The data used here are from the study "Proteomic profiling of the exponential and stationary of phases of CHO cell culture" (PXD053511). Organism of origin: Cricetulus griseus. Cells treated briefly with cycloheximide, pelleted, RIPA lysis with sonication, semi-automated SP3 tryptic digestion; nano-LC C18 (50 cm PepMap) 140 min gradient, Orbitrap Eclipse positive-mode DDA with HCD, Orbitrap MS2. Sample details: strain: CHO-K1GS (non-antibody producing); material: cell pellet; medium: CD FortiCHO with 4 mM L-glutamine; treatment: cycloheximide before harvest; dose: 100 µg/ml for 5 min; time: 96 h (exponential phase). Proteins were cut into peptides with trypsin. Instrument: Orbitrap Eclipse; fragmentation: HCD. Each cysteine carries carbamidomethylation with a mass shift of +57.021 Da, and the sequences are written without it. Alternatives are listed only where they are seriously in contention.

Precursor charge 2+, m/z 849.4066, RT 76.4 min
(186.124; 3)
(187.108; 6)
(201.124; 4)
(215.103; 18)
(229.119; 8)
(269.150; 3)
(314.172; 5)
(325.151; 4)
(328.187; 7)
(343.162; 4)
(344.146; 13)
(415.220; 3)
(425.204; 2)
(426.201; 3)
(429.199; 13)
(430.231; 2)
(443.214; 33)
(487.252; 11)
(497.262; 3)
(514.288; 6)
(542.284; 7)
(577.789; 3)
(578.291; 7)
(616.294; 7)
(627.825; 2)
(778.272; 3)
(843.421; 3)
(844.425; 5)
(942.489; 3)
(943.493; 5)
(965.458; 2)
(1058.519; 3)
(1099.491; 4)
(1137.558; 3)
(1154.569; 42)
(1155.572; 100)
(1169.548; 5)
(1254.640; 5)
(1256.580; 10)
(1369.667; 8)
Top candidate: EVNVSGFEEFDQAVK
Conf.: 0.90
Modified residues: none; Error: +2.5 ppm; Backbone bonds with an ion: 5 of 14; Order taken from the database: E1-V2, G6-F7, E8-K15
Peak assignments: 965.458 = y8 | 1169.548 = y10 | 1256.580 = y11 | 229.119 = b2 | 343.162 = b3 | 325.151 = b3-18 | 425.204 = b4-17 | 201.124 = a2